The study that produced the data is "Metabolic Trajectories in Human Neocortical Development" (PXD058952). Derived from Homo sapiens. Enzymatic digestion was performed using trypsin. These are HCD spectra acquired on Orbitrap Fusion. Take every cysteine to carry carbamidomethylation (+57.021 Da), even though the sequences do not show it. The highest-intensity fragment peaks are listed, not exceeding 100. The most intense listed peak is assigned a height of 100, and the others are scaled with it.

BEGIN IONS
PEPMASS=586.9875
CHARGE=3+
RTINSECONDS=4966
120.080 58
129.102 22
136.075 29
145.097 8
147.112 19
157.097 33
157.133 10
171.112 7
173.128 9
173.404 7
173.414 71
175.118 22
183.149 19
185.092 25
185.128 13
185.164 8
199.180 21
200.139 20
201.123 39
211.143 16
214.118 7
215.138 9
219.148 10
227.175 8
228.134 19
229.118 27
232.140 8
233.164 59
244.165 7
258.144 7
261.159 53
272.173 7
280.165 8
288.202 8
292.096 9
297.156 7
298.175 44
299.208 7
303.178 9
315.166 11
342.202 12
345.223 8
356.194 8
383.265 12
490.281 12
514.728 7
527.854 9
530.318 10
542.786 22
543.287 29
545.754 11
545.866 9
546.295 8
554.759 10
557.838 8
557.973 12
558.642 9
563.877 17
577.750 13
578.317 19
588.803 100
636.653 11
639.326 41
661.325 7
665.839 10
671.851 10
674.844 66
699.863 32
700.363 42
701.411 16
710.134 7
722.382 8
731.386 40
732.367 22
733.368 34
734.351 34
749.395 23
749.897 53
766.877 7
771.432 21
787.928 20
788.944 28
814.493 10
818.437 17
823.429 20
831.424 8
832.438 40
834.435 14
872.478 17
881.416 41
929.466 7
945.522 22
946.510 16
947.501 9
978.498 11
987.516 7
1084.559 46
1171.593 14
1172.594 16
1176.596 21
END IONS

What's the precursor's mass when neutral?
Taking the proton mass 1.00728 off the m/z and then multiplying by 3 gives 1757.941 Da.

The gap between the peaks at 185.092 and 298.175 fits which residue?
The observed gap, 113.083, agrees with the residue mass of leucine or isoleucine (L/I), 113.084.

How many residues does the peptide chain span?
Length: 17 residues.

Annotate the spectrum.
175.118 y_1 | 303.178 y_3 | 546.295 y_5 | 661.325 y_6 | 732.367 y_7 | 831.424 y_8 | 978.498 y_9 | 1176.596 y_11 | 588.803 y_11(2+) | 639.326 y_12(2+) | 674.844 y_13(2+) | 731.386 y_14(2+) | 787.928 y_15(2+) | 557.973 y_16(3+) | 185.092 b_2 | 298.175 b_3 | 665.839 y_13-H2O(2+) | 722.382 y_14-H2O(2+) | 280.165 b_3-H2O | 157.097 a_2 | 315.166 int. ADK | 120.080 immonium F

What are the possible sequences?
SPLIATPTFVADKDGAR, probability 0.99
Likely also present: IFVGGLSPDTPEEKIR [z=3] - 261.159 b_2 | 288.202 y_2 | 771.432 y_6 | 872.478 y_7 | 987.516 b_10 | 1084.559 b_11 | 1171.593 y_10